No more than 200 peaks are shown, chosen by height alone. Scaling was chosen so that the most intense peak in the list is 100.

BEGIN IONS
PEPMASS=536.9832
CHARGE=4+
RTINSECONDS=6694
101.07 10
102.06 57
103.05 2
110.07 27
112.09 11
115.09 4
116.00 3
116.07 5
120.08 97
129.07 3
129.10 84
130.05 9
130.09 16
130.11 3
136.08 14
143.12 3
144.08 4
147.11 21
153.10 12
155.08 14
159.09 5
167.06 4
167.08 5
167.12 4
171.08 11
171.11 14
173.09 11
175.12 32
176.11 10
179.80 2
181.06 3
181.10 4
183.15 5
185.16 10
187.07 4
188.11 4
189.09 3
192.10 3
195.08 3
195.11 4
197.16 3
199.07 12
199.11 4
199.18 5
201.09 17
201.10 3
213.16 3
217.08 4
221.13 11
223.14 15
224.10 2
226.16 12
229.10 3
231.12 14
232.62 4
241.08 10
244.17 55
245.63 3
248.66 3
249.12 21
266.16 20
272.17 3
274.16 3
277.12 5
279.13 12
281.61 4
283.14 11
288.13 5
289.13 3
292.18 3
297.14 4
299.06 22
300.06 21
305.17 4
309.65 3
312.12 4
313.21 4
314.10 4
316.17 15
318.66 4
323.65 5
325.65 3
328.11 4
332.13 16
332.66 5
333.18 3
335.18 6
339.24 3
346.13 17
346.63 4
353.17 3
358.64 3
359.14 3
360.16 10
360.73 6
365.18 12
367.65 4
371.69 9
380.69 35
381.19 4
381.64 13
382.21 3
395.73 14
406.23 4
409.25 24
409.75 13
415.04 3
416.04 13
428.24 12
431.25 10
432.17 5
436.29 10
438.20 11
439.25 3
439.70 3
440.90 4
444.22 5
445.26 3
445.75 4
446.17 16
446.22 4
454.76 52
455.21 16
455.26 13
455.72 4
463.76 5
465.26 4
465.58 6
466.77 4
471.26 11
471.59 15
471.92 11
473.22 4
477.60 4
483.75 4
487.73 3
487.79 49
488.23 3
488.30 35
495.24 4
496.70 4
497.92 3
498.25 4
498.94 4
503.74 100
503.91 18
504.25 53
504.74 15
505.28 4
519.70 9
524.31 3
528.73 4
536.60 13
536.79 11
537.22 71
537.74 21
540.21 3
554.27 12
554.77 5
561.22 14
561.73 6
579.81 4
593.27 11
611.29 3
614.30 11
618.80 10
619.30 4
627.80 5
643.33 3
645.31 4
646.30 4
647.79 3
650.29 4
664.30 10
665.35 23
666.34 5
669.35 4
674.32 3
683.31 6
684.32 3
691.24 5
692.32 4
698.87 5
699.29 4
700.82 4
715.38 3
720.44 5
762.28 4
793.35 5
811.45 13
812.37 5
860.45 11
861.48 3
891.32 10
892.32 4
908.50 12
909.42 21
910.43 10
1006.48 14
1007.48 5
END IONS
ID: KHS[Phospho]EEAEFTPPLKC[Carbamidomethyl]S[Phospho]PK
Match confidence: very strong
PTMs: phosphorylation on S3, carbamidomethylation on C14 and phosphorylation on S15 | Molecular formula: C87H139N23O34P2S | Error: -0.6 ppm | Cleavages seen: 13 of 16 | Source protein: DNA-directed RNA polymerase I subunit RPA43 (POLR1F, Q3B726) | Species: Homo sapiens | Stretches of unproven order: K1-H2, K13-S15
Peak identities: 147.11: y1 | 244.17: y2 | 699.29: y5 | 812.37: y6 | 909.42: y7 | 455.21: y7^2 | 1006.48: y8 | 503.74: y8^2 | 554.27: y9^2 | 627.80: y10^2 | 692.32: y11^2 | 266.16: b2 | 217.08: b3^2 | 281.61: b4^2 | 691.24: b5 | 346.13: b5^2 | 762.28: b6 | 381.64: b6^2 | 891.32: b7 | 446.17: b7^2 | 519.70: b8^2 | 129.10: y1-H2O | 130.09: y1-NH3 | 226.16: y2-H2O | 473.22: y4-H3PO4 | 811.45: y7-H3PO4 | 406.23: y7-H3PO4^2 | 446.22: y7-H2O^2 | 908.50: y8-H3PO4 | 454.76: y8-H3PO4^2 | 505.28: y9-H3PO4^2 | 618.80: y10-H2O^2 | 643.33: y11-H3PO4^2 | 683.31: y11-H2O^2 | 335.18: b3-H3PO4 | 232.62: b4-H3PO4^2 | 593.27: b5-H3PO4 | 297.14: b5-H3PO4^2 | 664.30: b6-H3PO4 | 332.66: b6-H3PO4^2 | 793.35: b7-H3PO4 | 561.22: b9-H2O^2 | 167.12: internal PP-CO | 171.11: internal TP-CO | 173.09: internal EA-CO | 181.10: internal TP-H2O | 195.11: internal PP | 199.11: internal TP | 201.09: internal EA | 221.13: internal FT-CO | 249.12: internal FT | 277.12: internal EF | 289.13: internal KC[Carbamidomethyl] | 339.24: internal PLK | 436.29: internal PPLK | 102.06: Imm-E | 110.07: Imm-H | 120.08: Imm-F | 130.11: y1-H2O 13C | 346.63: b5^2 13C | 455.26: y8-H3PO4^2 13C | 455.72: y7^2 13C | 504.25: y8^2 13C | 504.74: y8^2 13C2 | 554.77: y9^2 13C | 561.73: b9-H2O^2 13C | 619.30: y10-H2O^2 13C | 892.32: b7 13C | 910.43: y7 13C | 1007.48: y8 13C

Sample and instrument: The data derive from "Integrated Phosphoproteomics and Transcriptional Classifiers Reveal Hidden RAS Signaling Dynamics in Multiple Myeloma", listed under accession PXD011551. The sample was taken from Homo sapiens. The sample: health: multiple myeloma; strain: MM.1S; extract: phosphopeptide enrichment (Fe3+-IMAC). Enzymatic digestion was performed using trypsin. Recorded with HCD fragmentation (instrument: Q Exactive Plus).